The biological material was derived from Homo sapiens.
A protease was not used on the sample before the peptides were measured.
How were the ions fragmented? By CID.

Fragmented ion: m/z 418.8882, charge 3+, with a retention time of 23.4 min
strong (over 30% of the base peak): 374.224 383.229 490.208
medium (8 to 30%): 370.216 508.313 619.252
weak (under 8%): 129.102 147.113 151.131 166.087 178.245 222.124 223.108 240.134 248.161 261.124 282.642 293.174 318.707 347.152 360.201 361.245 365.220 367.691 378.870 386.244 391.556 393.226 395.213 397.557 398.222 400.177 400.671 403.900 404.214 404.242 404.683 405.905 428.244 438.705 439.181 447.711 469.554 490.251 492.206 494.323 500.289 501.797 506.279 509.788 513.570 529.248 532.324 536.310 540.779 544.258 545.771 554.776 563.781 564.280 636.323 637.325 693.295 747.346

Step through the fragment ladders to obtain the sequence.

With m/z 418.8882 and charge 3+, the precursor has a neutral mass of 1253.643 Da.

From the C-terminus, the y series, with water plus one proton (19.018) as its origin:
y1 147.113: +128.095 = K
y2 248.161: +101.048 = T
y3 361.245: +113.084 = L/I
y4 508.313: +147.068 = F
Last y ion to whole peptide (MH+): 746.34 = a gap, left open

b series, read from the N-terminus, starting from a proton (1.007):
b(n) 490.208: +489.201 = a gap, left open
b(n) 619.252: +129.044 = E
b(n) 747.346: +128.094 = K

From these steps alone: [489.201]EKFLTK. I and L are not distinguished.

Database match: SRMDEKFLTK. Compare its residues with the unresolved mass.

Gap 489.201 -> SRMD (489.201)
The whole peptide comes to 1253.644 Da, against 1253.643 measured.

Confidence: confident, 99%
Matched peaks:
| m/z | ion |
|---|---|
| 147.113 | y1 |
| 248.161 | y2 |
| 361.245 | y3 |
| 508.313 | y4 |
| 318.707 | y5^2+ |
| 383.229 | y6^2+ |
| 490.208 | b4 |
| 619.252 | b5 |
| 747.346 | b6 |
| 447.711 | b7^2+ |
| 554.776 | b9^2+ |
| 129.102 | y1-H2O |
| 374.224 | y6-H2O^2+ |
| 438.705 | b7-H2O^2+ |
| 545.771 | b9-H2O^2+ |